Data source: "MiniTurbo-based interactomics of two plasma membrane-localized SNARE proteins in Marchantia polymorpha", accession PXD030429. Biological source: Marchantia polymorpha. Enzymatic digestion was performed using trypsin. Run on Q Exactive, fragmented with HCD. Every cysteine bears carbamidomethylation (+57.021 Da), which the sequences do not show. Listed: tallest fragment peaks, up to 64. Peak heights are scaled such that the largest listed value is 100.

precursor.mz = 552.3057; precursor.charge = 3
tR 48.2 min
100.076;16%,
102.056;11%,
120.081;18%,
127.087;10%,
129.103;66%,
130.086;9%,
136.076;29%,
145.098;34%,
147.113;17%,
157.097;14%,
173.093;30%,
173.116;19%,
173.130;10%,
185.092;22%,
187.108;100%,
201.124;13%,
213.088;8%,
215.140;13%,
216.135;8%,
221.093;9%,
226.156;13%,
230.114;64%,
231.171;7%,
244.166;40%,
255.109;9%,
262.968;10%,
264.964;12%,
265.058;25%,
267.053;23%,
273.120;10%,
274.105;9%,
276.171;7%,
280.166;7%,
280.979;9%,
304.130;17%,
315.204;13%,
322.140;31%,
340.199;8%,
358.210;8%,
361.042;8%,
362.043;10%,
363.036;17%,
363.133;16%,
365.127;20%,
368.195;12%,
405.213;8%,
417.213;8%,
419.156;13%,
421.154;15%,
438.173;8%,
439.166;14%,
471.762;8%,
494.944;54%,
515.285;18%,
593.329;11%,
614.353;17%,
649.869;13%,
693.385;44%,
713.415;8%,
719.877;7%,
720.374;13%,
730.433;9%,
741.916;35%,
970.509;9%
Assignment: ATPSLSKEQVVAEAPK (confidence 0.99)
PTMs: none
Chemical formula: C72H123N19O25
Mass error: +0.9 ppm
Cleavages seen: 11 of 15
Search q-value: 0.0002
Taxon: Marchantia polymorpha
Observed mass: 1653.895 Da
Explained peaks: imm E (102.06), y1-H2O (129.10), y1-NH3 (130.09), a2 (145.10), y1 (147.11), b2 (173.09), y2-H2O (226.16), y2 (244.17), y3 (315.20), y14+++ (494.94), y5 (515.29), y11++ (593.33), y6 (614.35), y12++ (649.87), y13++ (693.39), y7 (713.42), y14++ (741.92), y9 (970.51)